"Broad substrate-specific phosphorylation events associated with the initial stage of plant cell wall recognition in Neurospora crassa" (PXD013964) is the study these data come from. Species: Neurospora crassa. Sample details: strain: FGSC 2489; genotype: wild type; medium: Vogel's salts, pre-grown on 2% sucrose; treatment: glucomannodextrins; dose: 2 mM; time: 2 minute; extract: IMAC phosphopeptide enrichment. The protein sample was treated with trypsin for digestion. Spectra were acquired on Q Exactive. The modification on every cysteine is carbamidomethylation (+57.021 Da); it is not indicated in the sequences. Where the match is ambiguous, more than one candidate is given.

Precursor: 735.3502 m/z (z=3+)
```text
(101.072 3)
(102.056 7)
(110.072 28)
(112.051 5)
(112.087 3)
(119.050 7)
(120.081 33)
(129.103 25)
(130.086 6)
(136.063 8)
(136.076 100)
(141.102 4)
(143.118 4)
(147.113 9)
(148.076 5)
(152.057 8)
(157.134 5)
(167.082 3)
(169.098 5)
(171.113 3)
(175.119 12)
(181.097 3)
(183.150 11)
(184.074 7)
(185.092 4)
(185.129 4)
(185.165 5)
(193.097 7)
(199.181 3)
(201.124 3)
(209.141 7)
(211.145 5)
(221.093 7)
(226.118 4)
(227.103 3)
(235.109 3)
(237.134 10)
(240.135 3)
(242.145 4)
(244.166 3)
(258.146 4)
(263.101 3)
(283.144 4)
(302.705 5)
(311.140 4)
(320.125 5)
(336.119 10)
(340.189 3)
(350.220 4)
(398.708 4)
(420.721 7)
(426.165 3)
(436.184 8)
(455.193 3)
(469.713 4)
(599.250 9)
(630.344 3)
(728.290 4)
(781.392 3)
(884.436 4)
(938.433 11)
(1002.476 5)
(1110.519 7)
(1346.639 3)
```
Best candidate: YGDFYLVHVATPLEYCEK
ID confidence: 99%
Runners-up: n/a
Modified residues: only the fixed ones; Formula: C103H146N22O30S; Explained intensity: 70%; Bonds covered: 9 of 17; Species: Neurospora crassa; Neutral mass: 2203.029 Da; Order taken from the database: Y1-G2, F4-V7, H8-V9, A10-T11, P12-L13, C16-E17
Marked peaks:
  147.113 y1+
  436.184 y3+
  599.250 y4+
  728.290 y5+
  938.433 y7+
  469.713 y7++
  1110.519 y9+
  1346.639 y11+
  221.093 b2+
  336.119 b3+
  129.103 y1-H2O+
  130.086 y1-NH3+
  258.146 y2-H2O+
  193.097 a2+
  143.118 internal-VA-CO
  171.113 internal-VA
  183.150 internal-PL-CO
  209.141 internal-VH-CO
  211.145 internal-PL
  235.109 internal-DF-CO
  237.134 internal-VH
  263.101 internal-DF
  283.144 internal-FY-CO
  311.140 internal-FY
  320.125 internal-GDF
  340.189 internal-PLE
  350.220 internal-LVH
  426.165 internal-DFY
  102.056 imm(E)
  110.072 imm(H)
  120.081 imm(F)
  136.076 imm(Y)